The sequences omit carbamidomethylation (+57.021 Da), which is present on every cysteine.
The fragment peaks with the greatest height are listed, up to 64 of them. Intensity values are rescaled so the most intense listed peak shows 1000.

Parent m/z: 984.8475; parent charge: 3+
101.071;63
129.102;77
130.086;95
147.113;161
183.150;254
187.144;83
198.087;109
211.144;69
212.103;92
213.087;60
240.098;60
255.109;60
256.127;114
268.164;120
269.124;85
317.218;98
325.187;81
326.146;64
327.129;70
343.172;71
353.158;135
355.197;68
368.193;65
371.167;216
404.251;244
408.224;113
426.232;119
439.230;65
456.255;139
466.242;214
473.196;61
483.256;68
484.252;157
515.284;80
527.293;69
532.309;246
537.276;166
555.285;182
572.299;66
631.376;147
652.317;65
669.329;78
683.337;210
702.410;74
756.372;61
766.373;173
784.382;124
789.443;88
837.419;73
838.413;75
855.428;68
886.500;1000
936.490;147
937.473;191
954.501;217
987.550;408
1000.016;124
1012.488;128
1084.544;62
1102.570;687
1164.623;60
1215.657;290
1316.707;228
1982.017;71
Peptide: GGGAGALANSVVPIGGTEQTLDTPSAVQSGIK
Est. probability: 99%
Chemical formula: C125H210N36O46
Precursor mass error: +0.2 ppm
Measured neutral mass: 2951.521 Da
Order not shown by the fragments: G1-A6, P13-I14, G15-Q19, G30-I31
Interpreted peaks: {"101.07": "immonium Q", "129.10": "y(1)-H2O+", "130.09": "y(1)-NH3+", "147.11": "y(1)+", "183.15": "internal PI-CO", "211.14": "internal PI", "256.13": "internal PSA", "268.16": "internal PIG", "317.22": "y(3)+", "325.19": "internal PIGG", "343.17": "a(6)+", "353.16": "b(6)-H2O+", "355.20": "internal PSAV", "371.17": "b(6)+", "404.25": "y(4)+", "426.23": "internal PIGGT", "456.26": "a(7)+", "466.24": "b(7)-H2O+", "483.26": "internal PSAVQ", "484.25": "b(7)+", "515.28": "y(5)-NH3+", "527.29": "a(8)+", "532.31": "y(5)+", "537.28": "b(8)-H2O+", "555.29": "b(8)+", "631.38": "y(6)+", "669.33": "b(9)+", "702.41": "y(7)+", "756.37": "b(10)+", "789.44": "y(8)+", "837.42": "b(11)-H2O+", "838.41": "b(11)-NH3+", "855.43": "b(11)+", "886.50": "y(9)+", "936.49": "b(12)-H2O+", "937.47": "b(12)-NH3+", "954.50": "b(12)+", "987.55": "y(10)+", "1000.02": "y(20)++", "1102.57": "y(11)+", "1164.62": "b(14)+", "1215.66": "y(12)+", "1316.71": "y(13)+", "1982.02": "y(20)-NH3+"}

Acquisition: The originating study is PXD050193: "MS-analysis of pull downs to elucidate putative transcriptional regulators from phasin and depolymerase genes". The material is from Cupriavidus necator H16. Proteolysis was carried out with trypsin. For these measurements the instrument was Q Exactive HF. Fragment m/z values are singly charged equivalents where a charge could be assigned, and as recorded otherwise.